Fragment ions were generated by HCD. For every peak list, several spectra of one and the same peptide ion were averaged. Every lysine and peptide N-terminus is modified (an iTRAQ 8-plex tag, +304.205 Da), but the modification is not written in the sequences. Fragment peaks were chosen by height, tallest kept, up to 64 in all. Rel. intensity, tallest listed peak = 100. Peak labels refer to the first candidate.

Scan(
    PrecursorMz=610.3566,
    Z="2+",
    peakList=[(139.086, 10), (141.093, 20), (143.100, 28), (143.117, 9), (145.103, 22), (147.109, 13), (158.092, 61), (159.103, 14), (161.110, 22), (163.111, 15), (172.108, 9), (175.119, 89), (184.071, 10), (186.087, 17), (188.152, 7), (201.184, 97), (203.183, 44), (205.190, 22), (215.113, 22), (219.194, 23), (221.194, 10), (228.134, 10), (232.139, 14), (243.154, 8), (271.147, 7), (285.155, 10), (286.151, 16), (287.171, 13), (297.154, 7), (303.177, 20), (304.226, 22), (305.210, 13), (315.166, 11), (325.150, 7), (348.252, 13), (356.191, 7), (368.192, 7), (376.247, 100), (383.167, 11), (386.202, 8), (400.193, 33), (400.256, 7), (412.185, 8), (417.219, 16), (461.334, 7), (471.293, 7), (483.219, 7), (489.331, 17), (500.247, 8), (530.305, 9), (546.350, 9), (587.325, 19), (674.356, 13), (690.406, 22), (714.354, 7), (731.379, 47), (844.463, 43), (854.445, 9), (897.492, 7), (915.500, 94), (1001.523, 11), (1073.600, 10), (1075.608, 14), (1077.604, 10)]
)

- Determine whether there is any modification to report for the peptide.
  No, none.

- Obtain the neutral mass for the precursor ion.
  M = (m/z − 1.00728) × 2 = 1218.699 Da.

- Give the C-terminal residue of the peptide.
  That is arginine (R).

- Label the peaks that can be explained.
  y1 +R at 175.119 | y2 +G at 232.139 | y3 +A at 303.177 | y4 +N at 417.219 | y5 +L at 530.305 | y6 +G at 587.325 | y7 +S at 674.356 | y8 +G at 731.379 | y9 +L at 844.463 | b1 +A at 376.247 | b2 +L at 489.331 | b3 +G at 546.350 | b5 +SG at 690.406 | y1-NH3 at 158.092 | y2-NH3 at 215.113 | y3-NH3 at 286.151 | y4-NH3 at 400.193 | y8-NH3 at 714.354 | a1 at 348.252 | a2 at 461.334 | int NA at 186.087 | int LN at 228.134 | int GLN at 285.155 | int LGSG at 315.166 | int GLNA at 356.191 | whole tag at 305.210

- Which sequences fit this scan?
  {"ALGSGLNAGR": "confident"}

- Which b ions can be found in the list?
  b1, b2, b3 and b5.

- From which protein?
  Non-specific lipid-transfer protein 1 (LTP1, Q42589), residues 83 to 92.

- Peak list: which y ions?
  y1, y2, y3, y4, y5, y6, y7, y8 and y9.

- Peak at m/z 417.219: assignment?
  The ion y4 accounts for m/z 417.219: the last 4 residues (NAGR), charge 1+.